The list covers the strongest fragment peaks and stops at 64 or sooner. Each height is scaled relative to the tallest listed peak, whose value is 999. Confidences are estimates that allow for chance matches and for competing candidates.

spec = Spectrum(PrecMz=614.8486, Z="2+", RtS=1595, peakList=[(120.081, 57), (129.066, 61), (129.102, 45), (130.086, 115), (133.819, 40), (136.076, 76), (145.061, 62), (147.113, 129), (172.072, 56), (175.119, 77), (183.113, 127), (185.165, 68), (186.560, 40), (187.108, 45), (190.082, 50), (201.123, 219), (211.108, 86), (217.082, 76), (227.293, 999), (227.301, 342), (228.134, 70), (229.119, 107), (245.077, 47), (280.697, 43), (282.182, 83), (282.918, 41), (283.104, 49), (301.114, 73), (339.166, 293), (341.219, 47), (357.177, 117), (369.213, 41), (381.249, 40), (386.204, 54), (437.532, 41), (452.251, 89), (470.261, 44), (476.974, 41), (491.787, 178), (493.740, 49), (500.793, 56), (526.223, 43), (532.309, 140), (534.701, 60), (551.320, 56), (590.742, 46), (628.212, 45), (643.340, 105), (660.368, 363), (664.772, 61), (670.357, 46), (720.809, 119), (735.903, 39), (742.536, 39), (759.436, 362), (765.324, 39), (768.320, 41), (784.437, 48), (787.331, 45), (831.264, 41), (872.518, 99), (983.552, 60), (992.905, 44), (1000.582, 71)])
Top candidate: NLELQLKENK (confidence 0.90)
Modifications: none
Formula: C53H93N15O18
Monoisotopic mass: 1227.6823 Da
Error: +0.3 ppm
Explained intensity: 24%
Cleavages seen: 4 of 9
Source protein: CAP-Gly domain-containing linker protein 1 (CLIP1, P30622)
Residues: 1289-1298
Protein's organism: Homo sapiens
Neutral mass: 1227.683 Da
Assigned peaks:
- y1-H2O, 129.102
- y1-NH3, 130.086
- y1, 147.113
- b2-NH3, 211.108
- b2, 228.134
- b3-H2O, 339.166
- b3, 357.177
- b4-H2O, 452.251
- b4, 470.261
- y6, 759.436
- y7, 872.518
- y8-H2O, 983.552

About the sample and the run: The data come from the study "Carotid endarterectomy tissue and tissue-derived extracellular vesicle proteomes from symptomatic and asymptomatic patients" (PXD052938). Sample organism: Homo sapiens. Protease: trypsin. Peptides were fragmented with HCD and the spectra were recorded on Orbitrap Exploris 480.